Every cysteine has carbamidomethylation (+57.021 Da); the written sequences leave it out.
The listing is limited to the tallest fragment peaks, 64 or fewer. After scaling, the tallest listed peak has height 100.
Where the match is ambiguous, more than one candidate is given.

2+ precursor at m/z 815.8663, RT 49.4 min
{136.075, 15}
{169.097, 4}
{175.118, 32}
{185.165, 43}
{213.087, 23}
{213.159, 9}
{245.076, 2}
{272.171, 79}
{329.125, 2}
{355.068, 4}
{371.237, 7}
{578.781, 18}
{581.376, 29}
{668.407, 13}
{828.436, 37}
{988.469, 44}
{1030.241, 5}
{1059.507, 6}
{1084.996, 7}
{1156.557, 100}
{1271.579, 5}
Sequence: ETEDPACCSPIVPR - confident
PTMs: only the fixed ones | Chemical formula: C66H107N19O25S2 | Theoretical neutral mass: 1629.7127 Da | Matched intensity: 93% | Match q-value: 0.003 | Protein match: Peptidoglycan recognition protein 1 (PGLYRP1, O75594) | Position in protein: 23-36 | Protein's organism: Homo sapiens | Measured neutral mass: 1629.718 Da | Cleavage: one end was not made by the enzyme
Assignments:
PA internal	169.097
y1	175.118
IV-CO internal	185.165
b2-H2O	213.087
IV internal	213.159
ED internal	245.076
y2	272.171
PAC internal	329.125
y3	371.237
y10++	578.781
y5	581.376
y6	668.407
y7	828.436
y8	988.469
y9	1059.507
y10	1156.557
y11	1271.579

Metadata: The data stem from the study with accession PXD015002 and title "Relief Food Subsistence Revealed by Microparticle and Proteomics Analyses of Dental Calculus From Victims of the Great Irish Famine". Organism(s): Homo sapiens. The sample: material: dental calculus (archaeological). The protein sample was treated with trypsin for digestion. Data were collected on Q Exactive.